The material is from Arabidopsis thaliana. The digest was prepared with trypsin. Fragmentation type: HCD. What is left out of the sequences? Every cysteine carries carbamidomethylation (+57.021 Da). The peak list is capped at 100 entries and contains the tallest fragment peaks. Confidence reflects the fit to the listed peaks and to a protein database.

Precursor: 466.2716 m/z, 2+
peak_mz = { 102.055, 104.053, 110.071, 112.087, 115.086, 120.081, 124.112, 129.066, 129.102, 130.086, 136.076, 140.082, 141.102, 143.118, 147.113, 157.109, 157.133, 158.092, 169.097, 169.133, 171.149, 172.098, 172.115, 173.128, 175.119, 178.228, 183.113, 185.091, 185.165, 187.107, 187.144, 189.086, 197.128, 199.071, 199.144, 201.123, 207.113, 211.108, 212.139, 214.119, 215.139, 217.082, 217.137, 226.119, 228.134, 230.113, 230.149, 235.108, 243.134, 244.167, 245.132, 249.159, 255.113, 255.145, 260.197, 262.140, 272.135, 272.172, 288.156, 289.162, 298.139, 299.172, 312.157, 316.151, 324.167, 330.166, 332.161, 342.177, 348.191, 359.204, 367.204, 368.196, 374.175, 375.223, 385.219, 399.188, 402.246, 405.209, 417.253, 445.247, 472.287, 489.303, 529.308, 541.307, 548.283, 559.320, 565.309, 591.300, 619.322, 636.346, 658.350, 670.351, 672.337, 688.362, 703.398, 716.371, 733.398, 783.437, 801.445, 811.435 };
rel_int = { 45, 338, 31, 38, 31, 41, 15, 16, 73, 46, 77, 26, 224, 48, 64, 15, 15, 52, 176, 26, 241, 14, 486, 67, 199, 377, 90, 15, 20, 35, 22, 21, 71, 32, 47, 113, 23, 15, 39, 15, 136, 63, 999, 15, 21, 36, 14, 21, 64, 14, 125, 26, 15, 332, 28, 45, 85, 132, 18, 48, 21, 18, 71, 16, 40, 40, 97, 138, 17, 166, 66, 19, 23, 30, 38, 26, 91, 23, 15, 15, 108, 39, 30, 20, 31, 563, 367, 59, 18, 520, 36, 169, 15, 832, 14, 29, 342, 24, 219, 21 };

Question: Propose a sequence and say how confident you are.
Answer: VVPAYLNR
Confidence in the match: firm

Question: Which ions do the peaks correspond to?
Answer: y1 at 175.12, y2 at 289.16, y3 at 402.25, y4 at 565.31, y5 at 636.35, y6 at 733.40, y6++ at 367.20, b2 at 199.14, y1-H2O at 157.11, y1-NH3 at 158.09, y2-NH3 at 272.14, y3-NH3 at 385.22, y4-NH3 at 548.28, y5-NH3 at 619.32, y6-NH3 at 716.37, a2 at 171.15, int. PAY at 332.16, int. AYL at 348.19, int. PAYL at 445.25, Imm-R-NH3 at 112.09, Imm-Y at 136.08
Apparently also in the isolation window: MLESISPR, 2+, precursor 466.75. Ions: b2 at 245.13, y2 at 272.17, y3 at 359.20, b3 at 374.18, y4 at 472.29, y5 at 559.32, y6 at 688.36, y7 at 801.45